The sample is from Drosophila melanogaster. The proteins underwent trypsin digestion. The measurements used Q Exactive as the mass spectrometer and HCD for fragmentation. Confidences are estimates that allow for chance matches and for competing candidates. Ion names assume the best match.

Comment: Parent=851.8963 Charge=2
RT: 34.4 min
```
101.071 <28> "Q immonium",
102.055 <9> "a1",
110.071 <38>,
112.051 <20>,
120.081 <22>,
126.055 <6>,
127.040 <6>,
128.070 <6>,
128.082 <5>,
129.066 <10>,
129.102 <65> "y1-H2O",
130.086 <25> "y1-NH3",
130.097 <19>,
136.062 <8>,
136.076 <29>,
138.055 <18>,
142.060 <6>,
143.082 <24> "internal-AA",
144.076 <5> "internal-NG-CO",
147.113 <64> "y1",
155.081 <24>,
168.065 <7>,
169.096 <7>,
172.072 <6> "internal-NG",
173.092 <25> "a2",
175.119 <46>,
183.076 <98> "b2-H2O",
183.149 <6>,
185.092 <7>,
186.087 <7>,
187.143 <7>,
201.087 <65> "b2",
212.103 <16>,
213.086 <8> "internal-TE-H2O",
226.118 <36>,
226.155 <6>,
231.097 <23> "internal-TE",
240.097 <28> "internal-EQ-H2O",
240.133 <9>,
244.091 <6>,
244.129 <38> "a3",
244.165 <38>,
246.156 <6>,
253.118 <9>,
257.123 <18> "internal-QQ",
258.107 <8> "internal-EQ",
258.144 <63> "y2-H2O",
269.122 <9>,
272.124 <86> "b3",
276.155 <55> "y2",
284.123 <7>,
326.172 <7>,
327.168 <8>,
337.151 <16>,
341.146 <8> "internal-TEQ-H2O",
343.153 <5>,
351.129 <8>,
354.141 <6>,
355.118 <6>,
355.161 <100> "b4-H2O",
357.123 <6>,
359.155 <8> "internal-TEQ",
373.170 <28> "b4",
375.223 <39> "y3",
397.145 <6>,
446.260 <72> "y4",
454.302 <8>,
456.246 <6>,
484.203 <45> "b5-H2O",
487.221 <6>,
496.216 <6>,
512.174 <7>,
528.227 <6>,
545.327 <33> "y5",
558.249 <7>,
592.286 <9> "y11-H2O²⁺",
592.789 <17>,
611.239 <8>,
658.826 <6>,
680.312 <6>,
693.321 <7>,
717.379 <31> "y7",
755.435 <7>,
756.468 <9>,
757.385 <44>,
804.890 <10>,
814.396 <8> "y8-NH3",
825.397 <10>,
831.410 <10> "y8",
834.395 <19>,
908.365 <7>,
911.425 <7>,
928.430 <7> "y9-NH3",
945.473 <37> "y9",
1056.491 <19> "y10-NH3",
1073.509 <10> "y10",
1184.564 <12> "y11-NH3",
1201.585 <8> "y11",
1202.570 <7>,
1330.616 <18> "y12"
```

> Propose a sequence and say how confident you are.
(+42.01)-SAATEQQNNGDVAVEK
Est. probability: 99%
Alternative assignments: none found

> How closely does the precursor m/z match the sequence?
Theoretical m/z = 851.8976, thus error = -1.5 ppm.

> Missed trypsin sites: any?
No missed cleavages.

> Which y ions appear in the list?
y1, y2, y3, y4, y5, y7, y8, y9, y10, y11 and y12.

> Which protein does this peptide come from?
Bacchus (Bacc, Q9VQF7), residues 2 to 17.